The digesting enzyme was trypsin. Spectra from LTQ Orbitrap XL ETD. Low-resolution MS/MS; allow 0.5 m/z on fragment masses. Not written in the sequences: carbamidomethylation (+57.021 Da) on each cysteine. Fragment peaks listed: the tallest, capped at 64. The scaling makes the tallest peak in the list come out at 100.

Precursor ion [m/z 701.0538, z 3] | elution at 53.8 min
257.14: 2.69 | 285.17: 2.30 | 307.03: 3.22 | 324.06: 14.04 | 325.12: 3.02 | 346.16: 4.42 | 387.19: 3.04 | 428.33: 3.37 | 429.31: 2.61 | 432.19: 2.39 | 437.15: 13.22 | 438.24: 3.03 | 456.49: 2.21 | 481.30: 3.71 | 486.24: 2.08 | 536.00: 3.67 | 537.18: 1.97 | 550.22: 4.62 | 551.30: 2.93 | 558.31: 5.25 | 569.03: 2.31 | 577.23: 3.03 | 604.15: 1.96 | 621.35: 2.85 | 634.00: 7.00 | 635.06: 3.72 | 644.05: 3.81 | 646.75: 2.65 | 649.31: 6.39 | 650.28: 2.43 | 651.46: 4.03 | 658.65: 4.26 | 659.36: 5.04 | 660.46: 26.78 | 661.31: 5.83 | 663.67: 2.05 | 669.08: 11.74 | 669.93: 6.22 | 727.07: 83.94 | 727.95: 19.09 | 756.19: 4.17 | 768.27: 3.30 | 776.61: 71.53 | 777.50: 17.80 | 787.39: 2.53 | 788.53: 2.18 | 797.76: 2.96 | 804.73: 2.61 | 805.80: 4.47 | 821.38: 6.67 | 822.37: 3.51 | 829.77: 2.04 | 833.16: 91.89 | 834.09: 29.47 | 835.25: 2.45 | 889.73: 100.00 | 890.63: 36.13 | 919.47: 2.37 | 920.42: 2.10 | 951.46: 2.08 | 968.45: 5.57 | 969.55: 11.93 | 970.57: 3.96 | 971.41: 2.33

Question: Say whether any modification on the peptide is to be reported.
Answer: No modification to report.

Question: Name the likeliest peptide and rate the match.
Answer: YCIIVGELQNPSRPITLK 0.99

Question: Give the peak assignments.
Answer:
b2 324.06
b3 437.15
b3 13C 438.24
b4 550.22
y11^2 634.00
b5 649.31
b5 13C 650.28
y13^2 727.07
y14^2 776.61
y15^2 833.16
y16^2 889.73
y17^2 969.55